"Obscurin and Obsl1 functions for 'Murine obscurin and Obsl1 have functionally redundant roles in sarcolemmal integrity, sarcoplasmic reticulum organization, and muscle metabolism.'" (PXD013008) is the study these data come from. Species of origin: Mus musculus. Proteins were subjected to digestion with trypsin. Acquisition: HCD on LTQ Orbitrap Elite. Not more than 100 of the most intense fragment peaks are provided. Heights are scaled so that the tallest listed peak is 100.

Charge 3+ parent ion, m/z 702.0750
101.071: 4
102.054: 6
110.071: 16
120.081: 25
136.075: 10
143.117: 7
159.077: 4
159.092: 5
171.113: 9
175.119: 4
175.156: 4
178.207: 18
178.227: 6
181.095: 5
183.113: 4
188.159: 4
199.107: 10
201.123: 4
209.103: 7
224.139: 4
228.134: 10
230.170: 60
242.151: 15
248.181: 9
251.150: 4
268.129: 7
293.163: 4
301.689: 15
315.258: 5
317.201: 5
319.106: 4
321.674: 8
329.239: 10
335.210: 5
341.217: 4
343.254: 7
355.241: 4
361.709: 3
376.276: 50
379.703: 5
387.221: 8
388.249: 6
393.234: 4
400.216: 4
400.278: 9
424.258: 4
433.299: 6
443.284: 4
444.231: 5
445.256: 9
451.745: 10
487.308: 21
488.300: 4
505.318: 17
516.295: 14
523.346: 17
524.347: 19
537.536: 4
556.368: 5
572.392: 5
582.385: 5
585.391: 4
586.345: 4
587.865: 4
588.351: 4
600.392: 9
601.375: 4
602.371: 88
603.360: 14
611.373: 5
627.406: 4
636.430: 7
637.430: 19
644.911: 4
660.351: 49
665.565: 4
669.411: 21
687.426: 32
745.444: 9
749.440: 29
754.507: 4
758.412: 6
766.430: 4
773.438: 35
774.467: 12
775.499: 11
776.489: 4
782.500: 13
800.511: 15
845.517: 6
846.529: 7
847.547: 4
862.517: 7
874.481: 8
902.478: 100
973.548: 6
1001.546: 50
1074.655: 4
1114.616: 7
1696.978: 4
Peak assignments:
mz,ion
376.276,y1
505.318,y2
602.371,y3
301.689,y3²⁺
749.440,y4
862.517,y5
317.201,b1
445.256,b2
516.295,b3
660.351,b5
773.438,b6
902.478,b7
1001.546,b8
487.308,y2-H2O
973.548,y6-NH3
488.300,a3
745.444,a6
874.481,a7
143.117,internal GI-CO
159.077,internal AS
171.113,internal GI
242.151,internal IQ
341.217,internal VIQ
101.071,immonium Q
102.054,immonium E
120.081,immonium F
230.170,intact tag
Candidate peptides:
  [+229.1629]-SQASGIEVIQLFPEK[+229.1629] 0.99
Molecular formula: C90[13C]8H160N20[15N]2O28
Bonds covered: 12 of 14
Protein: Apoptosis-inducing factor 1, mitochondrial (Aifm1, Q9Z0X1)